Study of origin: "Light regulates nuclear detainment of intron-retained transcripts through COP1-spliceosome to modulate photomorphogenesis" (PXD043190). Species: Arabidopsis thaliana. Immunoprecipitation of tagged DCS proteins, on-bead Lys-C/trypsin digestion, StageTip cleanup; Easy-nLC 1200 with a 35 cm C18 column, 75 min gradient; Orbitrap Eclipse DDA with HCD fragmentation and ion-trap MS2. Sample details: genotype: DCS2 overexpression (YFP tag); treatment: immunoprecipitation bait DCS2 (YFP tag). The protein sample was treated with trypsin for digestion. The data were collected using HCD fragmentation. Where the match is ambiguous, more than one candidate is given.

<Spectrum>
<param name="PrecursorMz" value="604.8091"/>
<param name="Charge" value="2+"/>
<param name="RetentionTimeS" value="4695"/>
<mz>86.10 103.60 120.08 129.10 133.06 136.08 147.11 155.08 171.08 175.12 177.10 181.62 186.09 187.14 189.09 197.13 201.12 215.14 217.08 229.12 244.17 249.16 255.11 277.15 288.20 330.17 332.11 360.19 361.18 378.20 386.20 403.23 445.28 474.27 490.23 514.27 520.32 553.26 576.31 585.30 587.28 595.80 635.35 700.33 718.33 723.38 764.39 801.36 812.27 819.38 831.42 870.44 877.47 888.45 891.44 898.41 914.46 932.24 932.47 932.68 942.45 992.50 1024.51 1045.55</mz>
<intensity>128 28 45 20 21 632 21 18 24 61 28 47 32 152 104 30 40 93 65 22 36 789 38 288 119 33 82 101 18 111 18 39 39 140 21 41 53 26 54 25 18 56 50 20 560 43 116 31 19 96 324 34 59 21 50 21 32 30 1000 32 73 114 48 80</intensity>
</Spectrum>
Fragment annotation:
ion	m/z
y2	288.20
y3	403.23
y4	474.27
y6	718.33
y7	831.42
y8	932.47
y9	1045.55
b2	277.15
b3	378.20
y3-NH3	386.20
y5-H2O	585.30
y6-H2O	700.33
y8-H2O	914.46
y9-H2O++	514.27
b3-H2O	360.19
a2	249.16
p-H2O++	595.80
int. LT-CO	187.14
int. LT-H2O	197.13
int. LD-CO	201.12
int. LT	215.14
int. LD	229.12
int. TLD	330.17
imm. L/I	86.10
imm. Y	136.08
ID: YLTLDEADRL
Assignment confidence: 99%
Runners-up: none found
Modified residues: none | Intensity explained: 74% | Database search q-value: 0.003 | Species: Arabidopsis thaliana | Observed mass: 1207.604 Da | Peptide ends: one end was not made by the enzyme | Stretches of unproven order: D5-E6, R9-L10